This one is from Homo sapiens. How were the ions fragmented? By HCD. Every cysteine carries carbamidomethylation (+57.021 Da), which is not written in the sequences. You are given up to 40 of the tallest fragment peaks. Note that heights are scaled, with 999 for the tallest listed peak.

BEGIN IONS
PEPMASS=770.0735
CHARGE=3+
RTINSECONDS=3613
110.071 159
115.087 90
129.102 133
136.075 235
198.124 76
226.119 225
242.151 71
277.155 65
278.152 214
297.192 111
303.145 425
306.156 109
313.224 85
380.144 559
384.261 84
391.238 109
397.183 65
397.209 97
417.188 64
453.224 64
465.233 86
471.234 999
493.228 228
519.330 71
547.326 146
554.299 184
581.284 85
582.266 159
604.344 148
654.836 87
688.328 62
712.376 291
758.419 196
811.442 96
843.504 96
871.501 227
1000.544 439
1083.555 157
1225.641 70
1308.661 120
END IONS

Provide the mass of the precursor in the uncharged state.
M = (m/z − 1.00728) × 3 = 2307.199 Da.

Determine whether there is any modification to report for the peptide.
None.

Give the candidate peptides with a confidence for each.
1. KAIAYGPGIEPQGNTVLQPAHF (confident, 99%)

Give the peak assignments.
110.071 = imm H | 136.075 = imm Y | 198.124 = internal PQ-CO | 226.119 = internal PQ | 242.151 = internal LQ | 303.145 = y2 | 306.156 = internal PAH | 313.224 = b3 | 384.261 = b4 | 397.183 = internal PQGN | 397.209 = internal PGIE | 453.224 = y4-H2O | 471.234 = y4 | 519.330 = a5 | 547.326 = b5 | 582.266 = y5-NH3 | 604.344 = b6 | 654.836 = y12^2 | 712.376 = y6 | 758.419 = b8 | 811.442 = y7 | 843.504 = a9 | 871.501 = b9 | 1000.544 = b10 | 1083.555 = y10 | 1308.661 = y12